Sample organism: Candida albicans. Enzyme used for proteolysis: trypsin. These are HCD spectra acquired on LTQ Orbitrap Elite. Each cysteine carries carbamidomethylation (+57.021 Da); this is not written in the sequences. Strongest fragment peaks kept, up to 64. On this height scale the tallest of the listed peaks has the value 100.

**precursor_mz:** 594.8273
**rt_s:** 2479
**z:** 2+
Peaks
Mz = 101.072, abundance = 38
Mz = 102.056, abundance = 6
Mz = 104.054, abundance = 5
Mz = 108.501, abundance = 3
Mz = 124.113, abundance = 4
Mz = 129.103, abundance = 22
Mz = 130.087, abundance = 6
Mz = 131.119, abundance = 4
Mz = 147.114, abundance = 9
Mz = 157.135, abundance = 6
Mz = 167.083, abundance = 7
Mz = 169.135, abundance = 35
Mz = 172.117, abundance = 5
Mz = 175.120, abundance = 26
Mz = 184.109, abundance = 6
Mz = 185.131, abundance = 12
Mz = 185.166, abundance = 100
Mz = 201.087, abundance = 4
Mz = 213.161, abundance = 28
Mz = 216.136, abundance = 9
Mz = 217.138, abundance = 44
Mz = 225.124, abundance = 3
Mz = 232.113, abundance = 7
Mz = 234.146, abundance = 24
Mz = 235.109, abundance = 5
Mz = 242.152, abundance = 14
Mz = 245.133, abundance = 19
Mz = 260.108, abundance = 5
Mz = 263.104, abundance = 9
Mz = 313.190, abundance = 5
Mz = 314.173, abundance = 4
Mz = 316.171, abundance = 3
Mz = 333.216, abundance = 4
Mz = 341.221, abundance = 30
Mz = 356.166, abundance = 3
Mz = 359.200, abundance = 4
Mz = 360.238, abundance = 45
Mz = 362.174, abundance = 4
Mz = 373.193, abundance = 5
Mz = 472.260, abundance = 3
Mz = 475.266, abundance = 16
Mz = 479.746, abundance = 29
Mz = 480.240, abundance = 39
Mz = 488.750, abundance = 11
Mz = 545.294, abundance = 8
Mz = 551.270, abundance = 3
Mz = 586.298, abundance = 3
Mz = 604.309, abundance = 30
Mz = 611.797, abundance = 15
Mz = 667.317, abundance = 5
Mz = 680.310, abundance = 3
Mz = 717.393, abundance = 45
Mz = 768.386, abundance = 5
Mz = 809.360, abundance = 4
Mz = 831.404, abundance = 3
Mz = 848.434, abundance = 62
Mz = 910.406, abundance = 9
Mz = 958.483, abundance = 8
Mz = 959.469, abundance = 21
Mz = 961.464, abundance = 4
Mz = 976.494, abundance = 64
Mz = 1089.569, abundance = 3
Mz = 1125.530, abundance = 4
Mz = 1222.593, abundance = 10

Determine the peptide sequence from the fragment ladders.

The precursor m/z of 594.8273 at charge 2+ translates to a neutral mass of 1187.640 Da.

Stepping through the y ions from the C-terminus, beginning from water plus a proton (19.018):
y1 175.120: +156.102 = R
y3 360.238: +185.118 = maybe G + K; order not shown
y4 475.266: +115.028 = D
y5 604.309: +129.043 = E
y6 717.393: +113.084 = L/I
y7 848.434: +131.041 = M
y8 976.494: +128.060 = Q
y9 1089.569: +113.075 = L/I
MH+ - last y ion: 99.08 = V

b ions, from the N-terminus, starting at a proton (1.007):
b2 213.161: +212.154 = maybe L/I + V; order not shown
b3 341.221: +128.060 = Q
b4 472.260: +131.039 = M

That gives VLQMLED(185.118 Da)R; these steps do not settle the rest. Each L may be isoleucine.

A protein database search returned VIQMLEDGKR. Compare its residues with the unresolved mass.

185.118 Da is GK, whose residues add up to 185.116.
Its calculated mass is 1187.633 Da, and the precursor gives 1187.640.

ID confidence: almost certain, 99%
Interpreted peaks: {"y1": 175.120, "y3": 360.238, "y4": 475.266, "y5": 604.309, "y6": 717.393, "y6^2+": 359.200, "y7": 848.434, "y8": 976.494, "y8^2+": 488.750, "y9": 1089.569, "y9^2+": 545.294, "b2": 213.161, "b3": 341.221, "b4": 472.260, "y5-H2O": 586.298, "y7-NH3": 831.404, "y8-H2O": 958.483, "y8-NH3": 959.469, "y8-H2O^2+": 479.746, "y8-NH3^2+": 480.240, "a2": 185.166, "int ML-CO": 217.138, "int QM-CO": 232.113, "int IQ": 242.152, "int ML": 245.133, "int QM": 260.108, "int IQM": 373.193, "imm(Q)": 101.072, "imm(E)": 102.056, "imm(M)": 104.054}